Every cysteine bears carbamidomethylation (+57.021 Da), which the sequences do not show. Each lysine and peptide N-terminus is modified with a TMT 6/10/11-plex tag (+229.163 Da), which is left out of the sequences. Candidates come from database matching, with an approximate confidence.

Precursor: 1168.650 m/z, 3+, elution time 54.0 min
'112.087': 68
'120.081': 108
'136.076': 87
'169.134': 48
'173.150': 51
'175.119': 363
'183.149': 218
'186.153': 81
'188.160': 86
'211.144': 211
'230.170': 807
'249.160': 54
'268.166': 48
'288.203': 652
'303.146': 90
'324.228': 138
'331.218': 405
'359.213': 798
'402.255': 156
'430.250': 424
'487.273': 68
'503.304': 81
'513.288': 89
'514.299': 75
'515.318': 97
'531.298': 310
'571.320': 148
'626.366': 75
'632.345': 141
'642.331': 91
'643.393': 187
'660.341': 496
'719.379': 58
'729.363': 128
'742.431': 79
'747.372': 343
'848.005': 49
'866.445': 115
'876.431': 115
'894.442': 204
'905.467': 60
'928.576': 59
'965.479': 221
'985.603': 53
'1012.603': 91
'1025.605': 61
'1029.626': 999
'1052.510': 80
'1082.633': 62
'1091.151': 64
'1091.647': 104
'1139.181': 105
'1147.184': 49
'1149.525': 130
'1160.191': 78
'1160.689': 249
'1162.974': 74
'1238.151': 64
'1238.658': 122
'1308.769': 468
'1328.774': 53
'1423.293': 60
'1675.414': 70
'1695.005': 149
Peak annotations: 175.119 is y1; 288.203 is y2; 514.299 is y4; 571.320 is y5; 928.576 is y6; 1029.626 is y7; 515.318 is y7^2; 1328.774 is y10; 1695.005 is y14; 848.005 is y14^2; 359.213 is b1; 430.250 is b2; 531.298 is b3; 660.341 is b4; 747.372 is b5; 894.442 is b6; 965.479 is b7; 1052.510 is b8; 905.467 is b14^2; 1238.151 is b21^2; 1012.603 is y7-17; 1160.191 is y19-18^2; 1160.689 is y19-17^2; 513.288 is b3-18; 642.331 is b4-18; 729.363 is b5-18; 876.431 is b6-18; 1149.525 is b9-18; 331.218 is a1; 402.255 is a2; 503.304 is a3; 632.345 is a4; 719.379 is a5; 866.445 is a6; 1162.974 is parent-17^3; 183.149 is internal PI-28; 211.144 is internal PI; 268.166 is internal PVA; 324.228 is internal PIL; 643.393 is internal PILYR; 112.087 is Imm-R-17; 120.081 is Imm-F; 136.076 is Imm-Y; 230.170 is tag ion; 1238.658 is b21^2 iso1
Candidate: EATESFASDPILYRPVAVALDTKGPEIR, 99%
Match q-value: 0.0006
From protein: Pyruvate kinase PKM (Pkm, P52480)
Location: 93-120
Neutral mass: 3502.928 Da
Order not shown by the fragments: D9-R14, P15-V18, A19-D21, P25-E26

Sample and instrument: The sample originates from Mus musculus. Recorded for this sample: strain: C57BL/6 background; material: tibialis anterior muscle; health: mixed: healthy and Duchenne muscular dystrophy models; time: 16 weeks of age; multiplexed genotypes: wild type, mdx, mdx52 (3 mice each); fraction: IEF fraction 44. Digestion of the proteins employed trypsin. Measured on Q Exactive (HCD).